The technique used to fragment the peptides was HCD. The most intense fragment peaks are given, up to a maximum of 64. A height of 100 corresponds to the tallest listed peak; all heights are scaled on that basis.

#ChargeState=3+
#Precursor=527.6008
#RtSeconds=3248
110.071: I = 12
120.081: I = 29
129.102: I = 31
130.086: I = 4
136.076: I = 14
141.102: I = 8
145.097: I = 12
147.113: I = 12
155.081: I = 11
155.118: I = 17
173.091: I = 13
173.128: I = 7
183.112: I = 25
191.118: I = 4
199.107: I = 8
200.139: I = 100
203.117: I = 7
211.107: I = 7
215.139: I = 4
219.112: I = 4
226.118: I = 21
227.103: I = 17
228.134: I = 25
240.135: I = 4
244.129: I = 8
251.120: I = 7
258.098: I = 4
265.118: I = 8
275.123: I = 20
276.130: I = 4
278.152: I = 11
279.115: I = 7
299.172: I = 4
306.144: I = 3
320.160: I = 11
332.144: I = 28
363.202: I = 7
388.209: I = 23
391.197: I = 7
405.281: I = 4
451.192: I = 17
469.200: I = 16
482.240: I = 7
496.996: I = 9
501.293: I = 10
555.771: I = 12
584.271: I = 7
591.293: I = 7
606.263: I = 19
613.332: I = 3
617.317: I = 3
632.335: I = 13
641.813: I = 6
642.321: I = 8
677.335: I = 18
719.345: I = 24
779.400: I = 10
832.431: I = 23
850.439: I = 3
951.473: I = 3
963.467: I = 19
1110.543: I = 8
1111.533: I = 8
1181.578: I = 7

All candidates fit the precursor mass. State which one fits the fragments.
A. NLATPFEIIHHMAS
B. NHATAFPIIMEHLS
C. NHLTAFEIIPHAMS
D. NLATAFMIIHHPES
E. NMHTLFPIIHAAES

D: NLATAFMIIHHPES. Per candidate, the matched b and y ions number 6 for A, 0 for B, 0 for C, 15 for D and 0 for E.

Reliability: 99%
Ion assignments:
a2 200.139
imm(F) 120.081
y3 332.144
b2 228.134
y6 719.345
y7 832.431
int IHH 388.209
int ATA-H2O 226.118
int HH 275.123
y5 606.263
y8 963.467
y12²⁺ 677.335
y4-H2O 451.192
int PE 227.103
y4 469.200
int AT 173.091
imm(H) 110.071
int AT-CO 145.097
y9²⁺ 555.771
int TAF 320.160
int AT-H2O 155.081
int IIHH 501.293
y9 1110.543
int ATA 244.129
int PE-CO 199.107
y8²⁺ 482.240
int ATAF 391.197
int FM-CO 251.120
b2-NH3 211.107
y10²⁺ 591.293
int FM 279.115
y10 1181.578
y11²⁺ 641.813
b3 299.172
int AF-CO 191.118
int AF 219.112